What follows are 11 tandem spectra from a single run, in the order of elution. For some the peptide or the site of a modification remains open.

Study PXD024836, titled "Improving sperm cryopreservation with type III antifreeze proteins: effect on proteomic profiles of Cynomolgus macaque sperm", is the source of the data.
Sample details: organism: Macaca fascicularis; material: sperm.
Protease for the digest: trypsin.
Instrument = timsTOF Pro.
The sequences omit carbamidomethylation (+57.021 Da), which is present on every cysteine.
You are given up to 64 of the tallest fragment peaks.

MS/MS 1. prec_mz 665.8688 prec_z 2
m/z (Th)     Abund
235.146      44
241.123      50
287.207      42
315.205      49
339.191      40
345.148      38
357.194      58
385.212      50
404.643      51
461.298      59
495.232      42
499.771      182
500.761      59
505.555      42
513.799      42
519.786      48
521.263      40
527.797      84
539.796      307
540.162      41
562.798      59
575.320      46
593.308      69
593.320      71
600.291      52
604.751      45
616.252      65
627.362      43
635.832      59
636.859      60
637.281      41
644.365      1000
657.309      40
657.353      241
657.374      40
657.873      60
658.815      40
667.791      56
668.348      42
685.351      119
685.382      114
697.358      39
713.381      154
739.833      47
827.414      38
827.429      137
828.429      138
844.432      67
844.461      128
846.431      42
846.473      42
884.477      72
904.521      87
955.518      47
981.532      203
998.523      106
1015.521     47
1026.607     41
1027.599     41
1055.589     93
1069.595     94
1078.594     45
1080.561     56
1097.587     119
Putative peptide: RIDTNLNK[Carbamyl]VSK [0.90]
Elemental formula: C55H99N19O19
Bond coverage: 5 of 10
Precursor neutral mass: 1329.723 Da
Order not fixed by the main ion series: R1-D3, T4-L6, S10-K11
Explained peaks: 357.194 [b6 2+] | 385.212 [b3] | 657.353 [precursor-NH3 2+] | 713.381 [b6] | 827.429 [b7] | 828.429 [b7 isotope] | 998.523 [b8] | 1069.595 [a9] | 1080.561 [b9-NH3] | 1097.587 [b9]

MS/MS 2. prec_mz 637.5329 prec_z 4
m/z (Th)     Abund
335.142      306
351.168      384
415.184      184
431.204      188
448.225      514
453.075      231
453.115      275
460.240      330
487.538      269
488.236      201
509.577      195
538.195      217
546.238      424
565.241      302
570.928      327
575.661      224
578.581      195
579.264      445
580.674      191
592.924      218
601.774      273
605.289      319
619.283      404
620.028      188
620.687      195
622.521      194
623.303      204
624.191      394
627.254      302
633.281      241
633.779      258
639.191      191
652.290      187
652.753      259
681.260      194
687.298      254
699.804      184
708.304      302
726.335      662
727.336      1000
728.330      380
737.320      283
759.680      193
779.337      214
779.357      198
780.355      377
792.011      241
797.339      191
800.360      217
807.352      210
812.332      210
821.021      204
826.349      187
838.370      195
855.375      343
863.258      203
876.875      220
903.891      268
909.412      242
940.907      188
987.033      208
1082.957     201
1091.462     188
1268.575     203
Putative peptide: AAAHHYGAQCDKPNK[Carbamyl]EFMLCR [0.40]
Precursor neutral mass: 2546.102 Da
Explained peaks: 335.142 [y2] | 351.168 [b4] | 415.184 [internal NK[Carbamyl]E] | 431.204 [y3-NH3] | 448.225 [y3] | 488.236 [b5] | 579.264 [y4] | 619.283 [y9 2+] | 633.281 [precursor-NH3 4+] | 687.298 [y16 3+] | 708.304 [b7] | 726.335 [y5] | 779.357 [b8] | 812.332 [y12-NH3 2+] | 838.370 [b15-NH3 2+] | 855.375 [y6]

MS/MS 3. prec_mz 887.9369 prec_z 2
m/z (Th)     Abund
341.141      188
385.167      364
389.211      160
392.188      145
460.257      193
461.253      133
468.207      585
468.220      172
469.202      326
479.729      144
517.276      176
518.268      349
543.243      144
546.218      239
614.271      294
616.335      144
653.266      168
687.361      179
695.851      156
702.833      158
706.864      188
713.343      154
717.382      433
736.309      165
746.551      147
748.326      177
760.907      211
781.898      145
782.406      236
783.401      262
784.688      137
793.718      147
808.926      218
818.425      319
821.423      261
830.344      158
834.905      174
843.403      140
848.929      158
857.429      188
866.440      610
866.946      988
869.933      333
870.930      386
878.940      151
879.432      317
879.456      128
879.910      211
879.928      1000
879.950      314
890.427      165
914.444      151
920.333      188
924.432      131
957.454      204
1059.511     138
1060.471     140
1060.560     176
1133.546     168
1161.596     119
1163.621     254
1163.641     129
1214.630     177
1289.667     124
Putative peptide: DPATTGATK[Carbamyl]ATTVGAVDR [0.85]
Elemental formula: C72H123N23O29
Bond coverage: 9 of 17
Precursor neutral mass: 1773.859 Da
Order not fixed by the main ion series: D1-P2, A3-T4, G6-A7, K9-A10, V13-A15, V16-R18
Explained peaks: 385.167 [b4] | 389.211 [y3] | 468.207 [b5-H2O] | 614.271 [b7] | 616.335 [y6] | 717.382 [y7] | 781.898 [y16 2+] | 782.406 [y16 2+ isotope] | 818.425 [y8] | 821.423 [y17-H2O 2+] | 878.940 [precursor-H2O 2+] | 879.432 [precursor-NH3 2+] | 957.454 [b10] | 1060.560 [y10] | 1214.630 [y12-H2O] | 1289.667 [y13]

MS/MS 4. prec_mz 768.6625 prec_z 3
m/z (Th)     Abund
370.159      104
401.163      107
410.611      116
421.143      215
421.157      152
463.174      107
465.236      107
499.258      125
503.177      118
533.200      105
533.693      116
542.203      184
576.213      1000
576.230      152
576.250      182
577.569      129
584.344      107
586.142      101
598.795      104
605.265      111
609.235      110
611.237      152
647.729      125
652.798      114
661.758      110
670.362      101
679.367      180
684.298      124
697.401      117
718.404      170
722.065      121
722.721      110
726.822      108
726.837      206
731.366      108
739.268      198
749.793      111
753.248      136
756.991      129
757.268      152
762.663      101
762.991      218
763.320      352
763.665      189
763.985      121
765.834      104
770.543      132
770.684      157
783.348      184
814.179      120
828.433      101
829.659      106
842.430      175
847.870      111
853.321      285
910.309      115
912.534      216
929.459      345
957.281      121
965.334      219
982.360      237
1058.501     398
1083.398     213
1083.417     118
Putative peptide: TEKPCLLSEYTENYPCYH [0.90]
Elemental formula: C101H146N24O34S2
Bond coverage: 8 of 17
Precursor neutral mass: 2302.966 Da
Peptide ends: one end was not made by the enzyme
Order not fixed by the main ion series: T1-L7, P15-H18
Explained peaks: 465.236 [b8 2+] | 533.200 [y8-H2O 2+] | 533.693 [y8-NH3 2+] | 542.203 [y8 2+] | 576.213 [y4] | 652.798 [b11-H2O 2+] | 739.268 [y5] | 762.663 [precursor-H2O 3+] | 762.991 [precursor-NH3 3+] | 763.320 [precursor-NH3 3+ isotope] | 783.348 [b13 2+] | 842.430 [b7] | 853.321 [y6] | 929.459 [b8] | 965.334 [y7-NH3] | 982.360 [y7] | 1058.501 [b9] | 1083.417 [y8]

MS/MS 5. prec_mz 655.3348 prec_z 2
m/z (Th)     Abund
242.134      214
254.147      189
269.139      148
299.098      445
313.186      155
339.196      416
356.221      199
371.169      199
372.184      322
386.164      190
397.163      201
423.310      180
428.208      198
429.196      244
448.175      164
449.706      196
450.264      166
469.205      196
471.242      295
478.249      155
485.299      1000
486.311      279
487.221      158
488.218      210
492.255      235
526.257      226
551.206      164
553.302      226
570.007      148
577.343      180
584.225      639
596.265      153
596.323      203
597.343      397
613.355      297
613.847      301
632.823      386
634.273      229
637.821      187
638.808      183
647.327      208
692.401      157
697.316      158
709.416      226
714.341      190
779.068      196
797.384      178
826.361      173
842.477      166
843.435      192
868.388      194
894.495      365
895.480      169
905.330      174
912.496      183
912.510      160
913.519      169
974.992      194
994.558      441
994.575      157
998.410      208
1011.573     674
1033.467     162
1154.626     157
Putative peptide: no reliable match
Precursor neutral mass: 1308.655 Da

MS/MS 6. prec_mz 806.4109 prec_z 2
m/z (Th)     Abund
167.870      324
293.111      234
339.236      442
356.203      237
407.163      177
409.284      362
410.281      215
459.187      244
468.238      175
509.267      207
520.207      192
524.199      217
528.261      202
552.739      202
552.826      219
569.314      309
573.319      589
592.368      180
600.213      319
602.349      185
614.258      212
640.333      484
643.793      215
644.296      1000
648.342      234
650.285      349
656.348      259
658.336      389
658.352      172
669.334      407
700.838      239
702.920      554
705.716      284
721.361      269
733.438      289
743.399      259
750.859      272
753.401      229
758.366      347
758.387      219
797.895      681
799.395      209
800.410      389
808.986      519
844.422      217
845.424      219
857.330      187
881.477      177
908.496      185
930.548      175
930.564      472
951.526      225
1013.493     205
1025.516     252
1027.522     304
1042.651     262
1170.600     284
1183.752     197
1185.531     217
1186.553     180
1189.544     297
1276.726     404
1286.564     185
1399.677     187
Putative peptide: VLITCAWQNEIHK [0.85]
Elemental formula: C72H114N20O20S
Bond coverage: 5 of 12
Precursor neutral mass: 1610.807 Da
Peptide ends: one end was not made by the enzyme
Order not fixed by the main ion series: V1-I3, C5-A6, N9-K13
Explained peaks: 509.267 [y4-NH3] | 640.333 [y5] | 643.793 [y10 2+] | 658.352 [b6] | 797.895 [precursor-NH3 2+] | 844.422 [b7] | 845.424 [b7 isotope] | 1185.531 [y9]

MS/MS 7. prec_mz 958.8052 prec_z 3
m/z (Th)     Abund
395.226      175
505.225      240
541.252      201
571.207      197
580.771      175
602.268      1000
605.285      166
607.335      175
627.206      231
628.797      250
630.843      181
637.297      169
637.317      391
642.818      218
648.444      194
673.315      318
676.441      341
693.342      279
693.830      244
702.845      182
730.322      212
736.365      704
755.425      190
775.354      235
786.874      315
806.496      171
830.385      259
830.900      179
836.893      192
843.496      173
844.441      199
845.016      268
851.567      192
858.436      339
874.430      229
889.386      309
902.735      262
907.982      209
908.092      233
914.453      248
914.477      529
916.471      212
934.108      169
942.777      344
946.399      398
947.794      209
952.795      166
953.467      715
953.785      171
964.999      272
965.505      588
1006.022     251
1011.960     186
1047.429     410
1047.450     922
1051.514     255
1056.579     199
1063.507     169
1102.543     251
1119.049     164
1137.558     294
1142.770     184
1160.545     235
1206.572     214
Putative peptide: LLRPPVESYCSTPTLLTGDTAPEDNK [0.90]
Elemental formula: C124H200N32O44S
Bond coverage: 12 of 25
Precursor neutral mass: 2873.394 Da
Peptide ends: one end was not made by the enzyme
Order not fixed by the main ion series: L1-V6, E7-C10, P13-T14, D19-T20, E23-K26
Explained peaks: 505.225 [y4] | 580.771 [y11 2+] | 602.268 [y5] | 628.797 [y12-NH3 2+] | 637.317 [y12 2+] | 642.818 [b11-H2O 2+] | 673.315 [y6] | 676.441 [b6] | 693.342 [b12-H2O 2+] | 693.830 [b12-NH3 2+] | 736.365 [y14 2+] | 786.874 [y15 2+] | 830.385 [y16 2+] | 889.386 [y8] | 914.477 [b16 2+] | 946.399 [y9] | 952.795 [precursor-H2O 3+] | 964.999 [b17 2+] | 965.505 [b17 2+ isotope] | 1047.450 [y10] | 1160.545 [y11]

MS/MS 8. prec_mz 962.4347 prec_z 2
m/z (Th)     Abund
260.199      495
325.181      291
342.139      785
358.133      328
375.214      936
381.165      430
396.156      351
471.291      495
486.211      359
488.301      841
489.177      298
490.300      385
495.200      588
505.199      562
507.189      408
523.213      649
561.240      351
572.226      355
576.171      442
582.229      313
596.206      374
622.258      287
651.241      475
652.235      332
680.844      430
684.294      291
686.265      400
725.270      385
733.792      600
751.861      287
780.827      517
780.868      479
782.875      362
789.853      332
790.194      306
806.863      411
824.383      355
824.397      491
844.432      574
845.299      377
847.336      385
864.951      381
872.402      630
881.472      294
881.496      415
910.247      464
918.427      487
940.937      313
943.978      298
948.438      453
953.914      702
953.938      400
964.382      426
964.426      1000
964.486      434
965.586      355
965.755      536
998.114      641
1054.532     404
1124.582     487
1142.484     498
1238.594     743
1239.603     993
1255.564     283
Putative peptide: YNSGTYNN[Deamidated]QYMVLDLK [0.30] / YNSGTYN[Deamidated]NQYMVLDLK [0.20] / YNSGTYNNQ[Deamidated]YMVLDLK [0.15]
Localization is not certain.
Precursor neutral mass: 1922.855 Da
Explained peaks (top candidate): 260.199 [y2] | 358.133 [internal NN[Deamidated]Q] | 375.214 [y3] | 471.291 [y4-NH3] | 488.301 [y4] | 505.199 [b5-H2O] | 523.213 [b5] | 686.265 [b6] | 751.861 [y12 2+] | 872.402 [y15-NH3 2+] | 881.472 [y7] | 953.938 [precursor-NH3 2+] | 1124.582 [y9] | 1238.594 [y10] | 1239.603 [y10 isotope]

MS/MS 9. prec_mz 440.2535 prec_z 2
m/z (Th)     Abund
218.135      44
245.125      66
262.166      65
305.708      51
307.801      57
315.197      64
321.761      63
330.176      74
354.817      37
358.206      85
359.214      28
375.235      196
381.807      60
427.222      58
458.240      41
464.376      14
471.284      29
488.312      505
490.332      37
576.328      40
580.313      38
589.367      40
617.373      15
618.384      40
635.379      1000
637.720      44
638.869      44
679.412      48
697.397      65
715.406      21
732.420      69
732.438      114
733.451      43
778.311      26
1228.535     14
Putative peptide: FPFLSIR [0.98]
Elemental formula: C44H66N10O9
Bond coverage: 4 of 6
Precursor neutral mass: 878.492 Da
Order not fixed by the main ion series: S5-R7
Explained peaks: 245.125 [b2] | 358.206 [y3-NH3] | 375.235 [y3] | 471.284 [y4-NH3] | 488.312 [y4] | 617.373 [y5-H2O] | 635.379 [y5] | 715.406 [y6-NH3] | 732.438 [y6]

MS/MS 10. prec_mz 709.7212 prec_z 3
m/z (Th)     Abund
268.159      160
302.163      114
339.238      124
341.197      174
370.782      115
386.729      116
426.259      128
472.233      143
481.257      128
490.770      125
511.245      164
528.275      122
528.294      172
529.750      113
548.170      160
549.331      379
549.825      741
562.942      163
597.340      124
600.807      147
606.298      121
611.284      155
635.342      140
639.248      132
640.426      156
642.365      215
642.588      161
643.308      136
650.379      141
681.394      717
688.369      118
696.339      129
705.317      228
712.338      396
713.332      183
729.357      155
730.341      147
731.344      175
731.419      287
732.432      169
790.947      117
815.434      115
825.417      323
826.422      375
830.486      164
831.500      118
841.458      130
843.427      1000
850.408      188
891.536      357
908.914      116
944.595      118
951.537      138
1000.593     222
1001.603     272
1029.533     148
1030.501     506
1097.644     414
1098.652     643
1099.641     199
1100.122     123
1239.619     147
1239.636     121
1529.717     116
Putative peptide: HGVSYVSLWPGIVQTELLK isolated at M+1 [0.90]
Elemental formula: C100H156N24O27
Bond coverage: 7 of 18
Precursor neutral mass: 2126.142 Da (M+1 peak)
Order not fixed by the main ion series: H1-V6, G11-I12, Q14-K19
Explained peaks: 472.233 [internal QTEL] | 549.331 [y10 2+] | 642.365 [y11 2+] | 643.308 [b6] | 712.338 [b7-H2O] | 730.341 [b7] | 731.344 [b7 isotope] | 731.419 [y6] | 815.434 [a8] | 825.417 [b8-H2O] | 826.422 [b8-H2O isotope] | 830.486 [y7] | 843.427 [b8] | 1000.593 [y9] | 1001.603 [y9 isotope] | 1097.644 [y10] | 1098.652 [y10 isotope]

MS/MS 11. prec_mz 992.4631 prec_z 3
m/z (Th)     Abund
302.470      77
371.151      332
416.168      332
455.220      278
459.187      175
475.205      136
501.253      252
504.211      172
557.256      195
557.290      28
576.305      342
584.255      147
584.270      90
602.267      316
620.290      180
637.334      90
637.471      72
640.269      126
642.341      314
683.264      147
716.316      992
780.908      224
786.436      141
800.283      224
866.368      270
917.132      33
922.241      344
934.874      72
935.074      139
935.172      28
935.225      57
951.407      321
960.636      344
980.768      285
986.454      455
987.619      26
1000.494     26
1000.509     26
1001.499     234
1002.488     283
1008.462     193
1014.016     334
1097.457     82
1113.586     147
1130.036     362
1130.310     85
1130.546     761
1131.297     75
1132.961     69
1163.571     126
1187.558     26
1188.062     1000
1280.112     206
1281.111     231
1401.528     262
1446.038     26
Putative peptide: ATENSVNPCPDDTLISFLPLAHMFER isolated at M+1 [0.60]
Precursor neutral mass: 2974.367 Da (M+1 peak)
Explained peaks: 416.168 [b4] | 557.290 [y9 2+] | 584.270 [b6-H2O] | 602.267 [b6] | 716.316 [b7] | 986.454 [precursor-NH3 3+] | 1000.509 [y8] | 1001.499 [y17 2+] | 1113.586 [y9] | 1130.036 [y19 2+] | 1130.546 [y19 2+ isotope] | 1188.062 [b22-H2O 2+] | 1280.112 [y22 2+] | 1401.528 [b13]